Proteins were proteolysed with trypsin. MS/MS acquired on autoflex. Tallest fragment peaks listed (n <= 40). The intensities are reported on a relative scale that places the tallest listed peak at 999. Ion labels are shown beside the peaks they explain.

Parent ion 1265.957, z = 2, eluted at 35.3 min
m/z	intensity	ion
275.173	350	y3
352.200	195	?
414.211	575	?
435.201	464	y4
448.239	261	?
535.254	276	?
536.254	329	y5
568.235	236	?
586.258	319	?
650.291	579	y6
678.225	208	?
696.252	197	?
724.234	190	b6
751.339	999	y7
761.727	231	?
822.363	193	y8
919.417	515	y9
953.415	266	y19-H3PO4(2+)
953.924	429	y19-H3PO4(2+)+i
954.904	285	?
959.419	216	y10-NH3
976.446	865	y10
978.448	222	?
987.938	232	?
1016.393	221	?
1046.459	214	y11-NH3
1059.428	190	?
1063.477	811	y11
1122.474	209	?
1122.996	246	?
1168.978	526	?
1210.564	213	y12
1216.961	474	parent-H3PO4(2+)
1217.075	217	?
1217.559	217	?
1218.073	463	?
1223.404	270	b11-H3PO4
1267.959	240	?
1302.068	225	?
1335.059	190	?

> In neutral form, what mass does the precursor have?
Neutral mass: 2529.899 Da; formula: (m/z − 1.00728) × 2.

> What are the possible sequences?
EAC[+57.0215]S[+79.9663]PVS[+79.9663]EGDEFSGPATNTC[+57.0215]GAK (99%)

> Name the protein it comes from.
Solute carrier family 7 member 14 (SLC7A14, Q8TBB6), residues 462 to 484.